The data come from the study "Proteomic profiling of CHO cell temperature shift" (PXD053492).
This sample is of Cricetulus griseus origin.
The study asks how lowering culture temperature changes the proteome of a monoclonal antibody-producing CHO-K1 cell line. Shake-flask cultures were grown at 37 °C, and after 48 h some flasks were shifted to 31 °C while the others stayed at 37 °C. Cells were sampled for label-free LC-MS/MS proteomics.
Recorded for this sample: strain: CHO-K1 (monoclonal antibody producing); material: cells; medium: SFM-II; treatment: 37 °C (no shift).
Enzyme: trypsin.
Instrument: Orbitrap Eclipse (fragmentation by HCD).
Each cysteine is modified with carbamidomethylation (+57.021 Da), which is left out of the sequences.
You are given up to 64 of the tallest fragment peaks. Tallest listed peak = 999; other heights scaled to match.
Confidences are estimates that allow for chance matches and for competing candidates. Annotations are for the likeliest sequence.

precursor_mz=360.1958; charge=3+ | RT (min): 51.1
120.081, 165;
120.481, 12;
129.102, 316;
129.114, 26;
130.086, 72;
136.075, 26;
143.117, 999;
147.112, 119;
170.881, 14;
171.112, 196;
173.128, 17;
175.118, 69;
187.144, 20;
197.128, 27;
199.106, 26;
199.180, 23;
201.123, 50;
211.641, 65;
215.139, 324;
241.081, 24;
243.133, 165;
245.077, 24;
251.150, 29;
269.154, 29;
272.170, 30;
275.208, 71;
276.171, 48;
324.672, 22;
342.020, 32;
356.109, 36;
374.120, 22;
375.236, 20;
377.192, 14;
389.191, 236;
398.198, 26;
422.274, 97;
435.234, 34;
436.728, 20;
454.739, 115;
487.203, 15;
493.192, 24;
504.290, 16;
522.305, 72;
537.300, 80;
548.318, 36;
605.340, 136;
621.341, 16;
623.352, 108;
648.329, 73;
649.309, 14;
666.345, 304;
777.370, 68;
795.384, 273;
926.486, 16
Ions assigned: 147.112 y_1, 275.208 y_2, 422.274 y_3, 211.641 y_3 2+, 537.300 y_4, 269.154 y_4 2+, 666.345 y_5, 795.384 y_6, 398.198 y_6 2+, 454.739 y_7 2+, 171.112 b_2, 129.102 y_1-H2O, 130.086 y_1-NH3, 648.329 y_5-H2O, 649.309 y_5-NH3, 324.672 y_5-H2O 2+, 777.370 y_6-H2O, 389.191 y_6-H2O 2+, 143.117 a_2, 215.139 LE-CO internal, 243.133 LE internal, 245.077 ED internal, 276.171 FK internal, 356.109 EED-H2O internal, 374.120 EED internal, 487.203 LEED internal, 120.081 Imm-F
Hits:
1. GLLEEDFKK: almost certain, 99%
Modified residues: none; Elemental formula: C49H79N11O16; Calculated monoisotopic mass: 1077.5706 Da; Matched intensity: 81%; Bonds covered: 7 of 8; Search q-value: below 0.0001; Measured neutral mass: 1077.566 Da